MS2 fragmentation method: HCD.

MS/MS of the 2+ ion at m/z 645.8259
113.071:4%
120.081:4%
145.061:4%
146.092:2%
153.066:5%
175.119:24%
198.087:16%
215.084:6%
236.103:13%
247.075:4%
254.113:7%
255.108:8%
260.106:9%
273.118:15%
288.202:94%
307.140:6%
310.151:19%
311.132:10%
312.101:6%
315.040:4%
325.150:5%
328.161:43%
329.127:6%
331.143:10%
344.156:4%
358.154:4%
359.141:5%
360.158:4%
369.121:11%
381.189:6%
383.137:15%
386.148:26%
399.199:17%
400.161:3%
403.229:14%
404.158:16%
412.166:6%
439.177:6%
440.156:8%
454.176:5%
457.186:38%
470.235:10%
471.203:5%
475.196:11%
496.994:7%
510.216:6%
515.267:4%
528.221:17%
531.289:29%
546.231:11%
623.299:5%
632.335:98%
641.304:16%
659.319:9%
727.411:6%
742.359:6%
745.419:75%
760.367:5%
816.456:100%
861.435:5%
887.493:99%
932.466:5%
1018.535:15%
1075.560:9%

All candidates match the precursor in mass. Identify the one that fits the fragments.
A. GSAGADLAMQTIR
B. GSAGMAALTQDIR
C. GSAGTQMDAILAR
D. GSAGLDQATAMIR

B = GSAGMAALTQDIR.

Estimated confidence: 99%
Ions assigned:
mz,ion
145.061,b2
175.119,y1
198.087,b3-H2O
255.108,b4-H2O
260.106,int AGM
273.118,b4
288.202,y2
331.143,int AGMA
386.148,b5-H2O
403.229,y3
404.158,b5
457.186,b6-H2O
475.196,b6
528.221,b7-H2O
531.289,y4
546.231,b7
632.335,y5
641.304,b8-H2O
659.319,b8
727.411,y6-H2O
742.359,b9-H2O
745.419,y6
760.367,b9
816.456,y7
887.493,y8
1018.535,y9
1075.560,y10